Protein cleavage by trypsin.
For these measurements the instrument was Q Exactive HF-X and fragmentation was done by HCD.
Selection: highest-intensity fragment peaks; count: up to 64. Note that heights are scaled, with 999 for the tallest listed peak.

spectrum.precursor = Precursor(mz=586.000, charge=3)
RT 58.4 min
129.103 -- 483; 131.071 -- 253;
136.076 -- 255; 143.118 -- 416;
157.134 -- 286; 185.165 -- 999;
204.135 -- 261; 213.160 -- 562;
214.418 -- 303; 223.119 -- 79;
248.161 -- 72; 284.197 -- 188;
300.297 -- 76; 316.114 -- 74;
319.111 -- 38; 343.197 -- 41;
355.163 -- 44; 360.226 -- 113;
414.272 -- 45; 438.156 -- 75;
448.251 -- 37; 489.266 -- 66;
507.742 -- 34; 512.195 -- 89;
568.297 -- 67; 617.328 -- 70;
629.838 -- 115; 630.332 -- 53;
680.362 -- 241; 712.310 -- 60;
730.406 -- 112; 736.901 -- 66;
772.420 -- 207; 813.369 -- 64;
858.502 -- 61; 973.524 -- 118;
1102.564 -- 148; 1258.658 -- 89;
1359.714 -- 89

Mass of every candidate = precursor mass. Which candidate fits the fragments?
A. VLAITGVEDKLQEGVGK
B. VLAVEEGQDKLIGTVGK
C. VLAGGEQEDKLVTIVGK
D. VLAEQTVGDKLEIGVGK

Candidate A: VLAITGVEDKLQEGVGK. Series b and y, matched ions: 16 for A, 5 for B, 5 for C and 6 for D.

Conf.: confident
Interpreted peaks: y1-18 (129.103) | a2 (185.165) | y2 (204.135) | b2 (213.160) | b3 (284.197) | y4-17 (343.197) | y4 (360.226) | y5 (489.266) | y6 (617.328) | y12^2+ (629.838) | y13^2+ (680.362) | y7 (730.406) | y14^2+ (736.901) | y15^2+ (772.420) | y8 (858.502) | y9 (973.524) | y10 (1102.564) | y12 (1258.658) | y13 (1359.714)